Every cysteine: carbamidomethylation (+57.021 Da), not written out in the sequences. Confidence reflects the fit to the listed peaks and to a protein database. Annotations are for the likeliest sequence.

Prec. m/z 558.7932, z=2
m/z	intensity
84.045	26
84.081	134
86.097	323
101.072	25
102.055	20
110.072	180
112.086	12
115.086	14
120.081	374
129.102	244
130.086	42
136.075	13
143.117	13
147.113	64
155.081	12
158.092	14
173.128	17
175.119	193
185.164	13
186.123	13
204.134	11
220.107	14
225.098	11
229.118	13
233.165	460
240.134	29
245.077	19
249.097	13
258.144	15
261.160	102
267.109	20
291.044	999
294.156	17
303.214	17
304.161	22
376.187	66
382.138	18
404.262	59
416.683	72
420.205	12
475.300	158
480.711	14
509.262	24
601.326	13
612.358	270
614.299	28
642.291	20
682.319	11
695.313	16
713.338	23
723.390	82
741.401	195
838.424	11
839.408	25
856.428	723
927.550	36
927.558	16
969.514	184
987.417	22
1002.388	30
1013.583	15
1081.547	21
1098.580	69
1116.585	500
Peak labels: [(175.119, "y1 +R"), (303.214, "y2 +K"), (404.262, "y3 +T"), (475.300, "y4 +A"), (612.358, "y5 +H"), (741.401, "y6 +E"), (856.428, "y7 +D"), (969.514, "y8 +I"), (261.160, "b2 +FI"), (376.187, "b3 +D"), (642.291, "b5 +EH"), (158.092, "y1-NH3"), (723.390, "y6-H2O"), (838.424, "y7-H2O"), (839.408, "y7-NH3"), (420.205, "y7-NH3^2+"), (695.313, "b6-H2O"), (233.165, "a2"), (1116.585, "precursor"), (229.118, "ID internal"), (245.077, "DE internal"), (249.097, "EH-H2O internal"), (267.109, "EH internal"), (382.138, "DEH internal"), (84.045, "imm. E-H2O"), (84.081, "imm. K-NH3"), (86.097, "imm. L/I"), (102.055, "imm. E"), (110.072, "imm. H"), (112.086, "imm. R-NH3"), (120.081, "imm. F")]
Putative peptide: FIDEHATKR
Posterior probability: 99%
Formula: C49H77N15O15 | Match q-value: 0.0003 | Protein match: Protein disulfide-isomerase A4 (Pdia4, P08003) | Location: 623-631 | Species: Mus musculus | Stretches of unproven order: none

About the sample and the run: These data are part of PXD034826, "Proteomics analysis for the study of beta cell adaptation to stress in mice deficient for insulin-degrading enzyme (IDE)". Species: Mus musculus. Recorded for this sample: strain: NOD; material: pancreatic islets. The peptides come from proteins digested with trypsin. Spectra were acquired on timsTOF. Charge deconvolution was applied to those fragments whose charge was readable.